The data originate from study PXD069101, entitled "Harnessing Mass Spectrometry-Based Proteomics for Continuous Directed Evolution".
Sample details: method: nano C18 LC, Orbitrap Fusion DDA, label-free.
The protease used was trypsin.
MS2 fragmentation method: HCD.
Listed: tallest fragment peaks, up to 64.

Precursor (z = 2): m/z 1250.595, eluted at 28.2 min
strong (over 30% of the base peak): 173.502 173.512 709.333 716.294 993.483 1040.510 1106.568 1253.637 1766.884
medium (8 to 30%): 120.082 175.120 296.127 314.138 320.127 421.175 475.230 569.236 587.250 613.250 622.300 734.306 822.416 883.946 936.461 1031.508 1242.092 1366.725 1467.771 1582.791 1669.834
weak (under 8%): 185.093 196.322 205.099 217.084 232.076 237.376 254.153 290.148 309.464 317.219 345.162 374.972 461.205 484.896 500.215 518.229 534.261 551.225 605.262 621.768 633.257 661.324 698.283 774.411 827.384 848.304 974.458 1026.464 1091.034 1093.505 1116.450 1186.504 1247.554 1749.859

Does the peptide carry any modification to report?
Nope.

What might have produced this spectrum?
#1 FGDTPSEPSDTLFLGNLSFNADR - confident, 99%

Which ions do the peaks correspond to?
1766.884 [y16+]; 993.483 [y9+]; 1040.510 [y19++]; 1253.637 [y11+]; 1106.568 [y10+]; 716.294 [b7-H2O+]; 709.333 [y6+]; 734.306 [b7+]; 1366.725 [y12+]; 587.250 [b6-H2O+]; 314.138 [internal DTP]; 421.175 [b4+]; 175.120 [y1+]; 1467.771 [y13+]; 475.230 [y4+]; 883.946 [y16++]; 320.127 [b3+]; 296.127 [internal DTP-H2O]; 936.461 [y8+]; 622.300 [y5+]; 613.250 [internal PSEPSD]; 1582.791 [y14+]; 120.082 [Imm-F]; 1031.508 [y19-H2O++]; 822.416 [y7+]; 1669.834 [y15+]; 1242.092 [parent-NH3++]; 217.084 [internal DT]; 1091.034 [y20++]; 500.215 [b5-H2O+]; 661.324 [internal PSDTLF]; 290.148 [y2+]; 605.262 [b6+]; 518.229 [b5+]; 185.093 [internal PS]; 1749.859 [y16-NH3+]; 1247.554 [b12+]; 1116.450 [b11-H2O+]; 205.099 [b2+]

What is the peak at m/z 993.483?
m/z 993.483 corresponds to y9+, i.e. the last 9 residues (GNLSFNADR), charge 1+.

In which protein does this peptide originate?
Nuclear localization sequence-binding protein (NSR1, P27476), residues 258 to 280.

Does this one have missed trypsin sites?
None were missed.